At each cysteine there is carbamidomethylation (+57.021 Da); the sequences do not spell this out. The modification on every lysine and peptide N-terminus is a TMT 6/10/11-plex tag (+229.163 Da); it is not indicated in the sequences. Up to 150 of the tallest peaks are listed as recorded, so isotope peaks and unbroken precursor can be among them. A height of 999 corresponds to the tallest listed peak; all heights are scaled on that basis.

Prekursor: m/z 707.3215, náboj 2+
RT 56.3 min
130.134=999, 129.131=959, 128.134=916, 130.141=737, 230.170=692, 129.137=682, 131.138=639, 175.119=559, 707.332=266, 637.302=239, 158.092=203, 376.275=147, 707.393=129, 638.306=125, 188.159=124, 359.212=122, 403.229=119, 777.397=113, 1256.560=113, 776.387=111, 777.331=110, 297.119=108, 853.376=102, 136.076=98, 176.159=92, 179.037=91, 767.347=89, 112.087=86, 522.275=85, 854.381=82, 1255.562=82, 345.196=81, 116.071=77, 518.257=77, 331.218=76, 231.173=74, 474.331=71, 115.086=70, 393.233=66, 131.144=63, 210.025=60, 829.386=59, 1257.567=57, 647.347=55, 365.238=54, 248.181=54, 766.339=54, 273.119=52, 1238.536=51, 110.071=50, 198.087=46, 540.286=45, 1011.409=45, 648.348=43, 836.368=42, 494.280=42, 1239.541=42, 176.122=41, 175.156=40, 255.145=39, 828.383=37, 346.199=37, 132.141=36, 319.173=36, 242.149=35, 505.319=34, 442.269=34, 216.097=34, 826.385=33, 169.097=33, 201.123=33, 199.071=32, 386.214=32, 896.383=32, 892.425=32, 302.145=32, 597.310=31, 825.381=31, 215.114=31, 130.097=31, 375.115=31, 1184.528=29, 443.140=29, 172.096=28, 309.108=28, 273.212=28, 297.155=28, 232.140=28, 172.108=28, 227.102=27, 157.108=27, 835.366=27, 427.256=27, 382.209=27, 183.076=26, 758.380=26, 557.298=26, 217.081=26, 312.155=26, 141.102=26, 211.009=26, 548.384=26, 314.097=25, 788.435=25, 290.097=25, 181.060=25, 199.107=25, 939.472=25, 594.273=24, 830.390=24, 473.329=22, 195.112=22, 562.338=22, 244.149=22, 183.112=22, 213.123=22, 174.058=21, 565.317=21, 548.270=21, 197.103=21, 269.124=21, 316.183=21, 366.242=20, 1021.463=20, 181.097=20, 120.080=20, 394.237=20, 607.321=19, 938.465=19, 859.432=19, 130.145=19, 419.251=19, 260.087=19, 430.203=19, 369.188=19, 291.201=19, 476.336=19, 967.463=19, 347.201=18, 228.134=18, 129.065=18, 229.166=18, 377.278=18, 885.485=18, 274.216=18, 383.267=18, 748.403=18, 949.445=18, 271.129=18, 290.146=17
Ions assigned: [(130.134, "tag reporter"), (129.131, "tag reporter"), (128.134, "tag reporter"), (130.141, "tag reporter"), (230.170, "tag ion"), (129.137, "tag reporter"), (131.138, "tag reporter"), (175.119, "y1"), (637.302, "b3"), (158.092, "y1-17"), (638.306, "b3 isotope"), (359.212, "b1"), (403.229, "y3"), (777.331, "y7"), (136.076, "imm. Y"), (112.087, "imm. R-17"), (522.275, "b2"), (518.257, "y4"), (331.218, "a1"), (231.173, "tag ion isotope"), (131.144, "tag reporter"), (273.119, "y2-17"), (1011.409, "b7"), (494.280, "a2"), (176.122, "y1 isotope"), (132.141, "tag reporter isotope"), (896.383, "b6"), (375.115, "internal N(deam)SGD"), (157.108, "y1-18"), (130.145, "tag reporter"), (260.087, "internal N(deam)SG"), (290.146, "y2")]
Peptide: EYN(deam)SGDDLDR, very strong, 99%
PTMs: deamidation on N3
Chemical formula: C55[13C]4H89N14[15N]O25
Theoretical neutral mass: 1412.6259 Da
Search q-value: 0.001
Residues whose order the peaks leave open: S4-D6

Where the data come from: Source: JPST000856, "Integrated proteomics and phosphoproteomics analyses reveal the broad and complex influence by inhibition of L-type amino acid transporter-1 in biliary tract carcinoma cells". The sample is from Homo sapiens. The sample: strain: KKU-213; material: biliary tract cancer cells; extract: whole proteome. The peptides result from digestion with trypsin. Note that the instrument was Q Exactive.